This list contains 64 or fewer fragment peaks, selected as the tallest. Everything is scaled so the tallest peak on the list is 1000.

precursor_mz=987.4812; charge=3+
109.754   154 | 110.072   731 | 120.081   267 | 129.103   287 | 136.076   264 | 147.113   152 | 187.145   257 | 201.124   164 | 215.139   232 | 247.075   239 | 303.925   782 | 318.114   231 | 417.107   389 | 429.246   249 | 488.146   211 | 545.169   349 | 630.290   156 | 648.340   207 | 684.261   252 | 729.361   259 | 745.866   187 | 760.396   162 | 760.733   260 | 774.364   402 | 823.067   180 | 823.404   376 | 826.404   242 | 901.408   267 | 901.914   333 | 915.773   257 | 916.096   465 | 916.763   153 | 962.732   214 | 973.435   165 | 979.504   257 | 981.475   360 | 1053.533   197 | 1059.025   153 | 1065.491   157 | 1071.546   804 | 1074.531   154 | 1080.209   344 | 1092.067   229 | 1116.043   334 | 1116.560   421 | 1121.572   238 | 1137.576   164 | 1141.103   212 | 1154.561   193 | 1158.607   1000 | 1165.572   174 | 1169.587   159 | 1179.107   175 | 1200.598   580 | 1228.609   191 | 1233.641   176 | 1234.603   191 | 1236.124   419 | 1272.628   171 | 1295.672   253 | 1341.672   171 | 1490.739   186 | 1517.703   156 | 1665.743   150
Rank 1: TLYDHVDEVTC[+57.0215]LAFHPTEQILASGSR with an M+1 precursor, 0.40
What each peak is: 1158.61 y11 | 1295.67 y12 | 648.34 y12^2+ | 1116.04 y20^2+ | 1165.57 y21^2+ | 915.77 y24^3+ | 215.14 b2 | 630.29 b5 | 729.36 b6 | 973.44 b8 | 1517.70 b13 | 901.41 b15^2+ | 187.15 a2 | 981.48 parent-NH3^3+ | 110.07 Imm-H | 120.08 Imm-F | 136.08 Imm-Y | 901.91 b15^2+ M+1

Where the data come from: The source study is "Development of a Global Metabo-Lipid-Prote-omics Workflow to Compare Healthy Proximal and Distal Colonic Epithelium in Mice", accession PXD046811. The sample derives from Mus musculus. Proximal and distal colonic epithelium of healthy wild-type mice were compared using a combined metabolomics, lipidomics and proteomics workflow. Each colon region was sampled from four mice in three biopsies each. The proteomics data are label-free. Experimental condition: genotype: wild type; health: healthy. Protein cleavage by trypsin. Peptides were fragmented with HCD and the spectra were recorded on Q Exactive HF-X.